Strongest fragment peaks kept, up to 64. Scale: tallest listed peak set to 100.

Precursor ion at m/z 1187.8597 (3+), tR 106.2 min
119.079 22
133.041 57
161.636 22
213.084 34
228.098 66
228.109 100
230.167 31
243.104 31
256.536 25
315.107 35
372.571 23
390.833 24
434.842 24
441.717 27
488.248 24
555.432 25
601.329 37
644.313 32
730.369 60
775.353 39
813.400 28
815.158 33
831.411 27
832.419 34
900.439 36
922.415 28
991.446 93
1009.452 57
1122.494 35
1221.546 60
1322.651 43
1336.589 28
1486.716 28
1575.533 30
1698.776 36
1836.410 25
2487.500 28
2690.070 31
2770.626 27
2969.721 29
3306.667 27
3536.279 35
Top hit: [TMT6plex]-EELETC[Carbamidomethyl]MVNQSPGC[Carbamidomethyl]PDYSILSFMGAFHGR [fairly confident]
Calculated monoisotopic mass: 3560.6036 Da; Mass error: -13.0 ppm; Share of listed intensity explained: 45%; Cleavages seen: 12 of 28
Fragment annotation:
991.45: b6
1221.55: b8
730.37: b4
1009.45: y9
133.04: immonium C(cam)
1322.65: y12
775.35: y7
601.33: b3
315.11: int(PGC[Carbamidomethyl])
1122.49: b7
644.31: y6
230.17: cleaved tag
922.42: y8
813.40: b5-18
831.41: b5
488.25: b2

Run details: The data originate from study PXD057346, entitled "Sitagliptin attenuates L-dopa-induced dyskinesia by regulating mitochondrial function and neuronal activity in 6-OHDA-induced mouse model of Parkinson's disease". Sample source (organism): Mus musculus. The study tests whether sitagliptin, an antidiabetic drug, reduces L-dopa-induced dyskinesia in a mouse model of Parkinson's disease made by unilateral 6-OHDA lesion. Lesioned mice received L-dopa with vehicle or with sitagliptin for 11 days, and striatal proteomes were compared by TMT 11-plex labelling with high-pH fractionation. Sample conditions: run type: fraction series; material: striatum; mixed conditions: vehicle + L-dopa and sitagliptin + L-dopa; fraction: fraction 05. The digesting enzyme was trypsin. Instrument: Orbitrap Exploris 240 (fragmentation by HCD).